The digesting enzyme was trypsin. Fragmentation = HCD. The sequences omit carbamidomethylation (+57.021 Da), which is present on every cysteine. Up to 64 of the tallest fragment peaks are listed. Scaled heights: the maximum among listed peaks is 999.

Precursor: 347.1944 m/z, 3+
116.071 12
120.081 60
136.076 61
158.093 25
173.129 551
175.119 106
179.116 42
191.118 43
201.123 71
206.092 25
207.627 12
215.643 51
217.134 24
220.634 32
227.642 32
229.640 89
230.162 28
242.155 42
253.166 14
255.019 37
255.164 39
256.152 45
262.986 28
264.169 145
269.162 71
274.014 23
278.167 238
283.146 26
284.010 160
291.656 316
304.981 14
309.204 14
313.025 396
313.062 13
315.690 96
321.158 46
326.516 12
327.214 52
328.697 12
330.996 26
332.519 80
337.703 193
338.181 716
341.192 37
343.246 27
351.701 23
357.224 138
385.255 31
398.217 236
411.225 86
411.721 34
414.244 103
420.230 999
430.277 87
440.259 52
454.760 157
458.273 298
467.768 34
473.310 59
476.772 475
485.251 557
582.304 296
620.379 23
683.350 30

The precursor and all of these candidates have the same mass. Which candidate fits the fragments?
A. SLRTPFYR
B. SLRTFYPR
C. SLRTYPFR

Final answer: A, SLRTPFYR. Matched fragment ions of the b and y series: 15 for A, 11 for B and 11 for C.

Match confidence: 0.99
What each peak is: 120.08 -> immonium F, 136.08 -> immonium Y, 158.09 -> y1-NH3, 173.13 -> a2, 175.12 -> y1, 179.12 -> b3 2+, 201.12 -> b2, 220.63 -> b4-H2O 2+, 229.64 -> b4 2+, 269.16 -> b5-H2O 2+, 278.17 -> b5 2+, 283.15 -> y4-NH3 2+, 291.66 -> y4 2+, 321.16 -> y2-NH3, 338.18 -> y2, 341.19 -> parent-H2O 3+, 351.70 -> b6 2+, 357.22 -> b3, 411.23 -> y6-H2O 2+, 411.72 -> y6-NH3 2+, 420.23 -> y6 2+, 430.28 -> a4, 440.26 -> b4-H2O, 458.27 -> b4, 467.77 -> y7-H2O 2+, 476.77 -> y7 2+, 485.25 -> y3, 582.30 -> y4, 683.35 -> y5